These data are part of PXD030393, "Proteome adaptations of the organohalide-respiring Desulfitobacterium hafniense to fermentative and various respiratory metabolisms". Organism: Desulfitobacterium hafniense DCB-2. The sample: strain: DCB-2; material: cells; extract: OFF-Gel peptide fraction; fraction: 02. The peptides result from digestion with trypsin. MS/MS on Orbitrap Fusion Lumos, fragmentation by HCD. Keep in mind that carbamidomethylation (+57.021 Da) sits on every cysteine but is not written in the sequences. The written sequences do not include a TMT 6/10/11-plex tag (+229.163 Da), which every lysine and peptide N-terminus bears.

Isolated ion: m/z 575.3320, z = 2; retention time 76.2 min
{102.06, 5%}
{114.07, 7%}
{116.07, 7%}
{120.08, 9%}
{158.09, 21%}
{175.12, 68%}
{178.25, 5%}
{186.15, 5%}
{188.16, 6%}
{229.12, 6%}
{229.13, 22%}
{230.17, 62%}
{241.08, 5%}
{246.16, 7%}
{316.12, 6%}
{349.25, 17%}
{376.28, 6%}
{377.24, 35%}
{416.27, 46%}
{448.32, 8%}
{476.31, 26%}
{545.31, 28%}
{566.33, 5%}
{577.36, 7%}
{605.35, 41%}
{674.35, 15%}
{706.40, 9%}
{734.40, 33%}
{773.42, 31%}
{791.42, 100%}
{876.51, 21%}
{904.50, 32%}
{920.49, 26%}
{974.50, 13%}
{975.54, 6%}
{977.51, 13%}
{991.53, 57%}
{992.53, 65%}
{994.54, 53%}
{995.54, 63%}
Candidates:
#1 FVEEGLAR | confident
Modified residues: only the fixed ones; Elemental formula: C49[13C]4H85N12[15N]O15; Intensity explained: 67%; Backbone bonds with an ion: 7 of 7; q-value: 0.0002; Taxon: Desulfitobacterium hafniense; Residues whose order the peaks leave open: none
Fragment annotation:
{102.06, 5%} [immonium E]
{114.07, 7%} [?]
{116.07, 7%} [?]
{120.08, 9%} [immonium F]
{158.09, 21%} [y1-NH3]
{175.12, 68%} [y1]
{178.25, 5%} [?]
{186.15, 5%} [?]
{188.16, 6%} [?]
{229.12, 6%} [int. VE]
{229.13, 22%} [y2-NH3]
{230.17, 62%} [tag ion]
{241.08, 5%} [?]
{246.16, 7%} [y2]
{316.12, 6%} [int. EEG]
{349.25, 17%} [a1]
{376.28, 6%} [?]
{377.24, 35%} [b1]
{416.27, 46%} [y4]
{448.32, 8%} [a2]
{476.31, 26%} [b2]
{545.31, 28%} [y5]
{566.33, 5%} [parent-H2O^2+]
{577.36, 7%} [a3]
{605.35, 41%} [b3]
{674.35, 15%} [y6]
{706.40, 9%} [a4]
{734.40, 33%} [b4]
{773.42, 31%} [y7]
{791.42, 100%} [b5]
{876.51, 21%} [a6]
{904.50, 32%} [b6]
{920.49, 26%} [?]
{974.50, 13%} [?]
{975.54, 6%} [b7]
{977.51, 13%} [?]
{991.53, 57%} [?]
{992.53, 65%} [?]
{994.54, 53%} [?]
{995.54, 63%} [?]